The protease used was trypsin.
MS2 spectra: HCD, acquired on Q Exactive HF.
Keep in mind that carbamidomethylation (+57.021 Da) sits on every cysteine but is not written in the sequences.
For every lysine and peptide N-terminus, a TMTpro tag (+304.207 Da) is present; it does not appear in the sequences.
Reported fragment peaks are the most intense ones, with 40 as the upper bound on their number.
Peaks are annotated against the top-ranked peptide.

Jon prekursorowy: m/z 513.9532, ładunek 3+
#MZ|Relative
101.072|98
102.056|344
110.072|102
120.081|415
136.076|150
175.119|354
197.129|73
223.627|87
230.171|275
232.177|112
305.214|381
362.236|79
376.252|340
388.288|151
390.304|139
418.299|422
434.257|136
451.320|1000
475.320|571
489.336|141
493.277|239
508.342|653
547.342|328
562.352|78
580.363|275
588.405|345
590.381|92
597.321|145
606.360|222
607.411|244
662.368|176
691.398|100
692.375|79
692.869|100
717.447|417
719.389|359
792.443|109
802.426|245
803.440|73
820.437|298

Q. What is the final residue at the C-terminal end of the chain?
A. Arginine, written R.

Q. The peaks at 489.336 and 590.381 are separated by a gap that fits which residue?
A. The gap comes to 101.045. The residue that fits is threonine (T), residue mass 101.048.

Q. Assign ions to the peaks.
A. y1 +R at 175.12 | y3++ +RD at 223.63 | b1 +I at 418.30 | b2 +A at 489.34 | b3 +T at 590.38 | a1 at 390.30 | immonium E at 102.06 | immonium F at 120.08 | tag ion at 305.21

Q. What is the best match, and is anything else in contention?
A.
  IATLEFDRDR, probability 0.98

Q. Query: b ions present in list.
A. b1, b2 and b3.

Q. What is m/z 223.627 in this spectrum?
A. The peak at m/z 223.627 is assigned to y3++, which represents the last 3 residues (RDR), charge 2+.

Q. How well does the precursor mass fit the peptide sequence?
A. The expected m/z is 513.9532, making the error 0.0 ppm.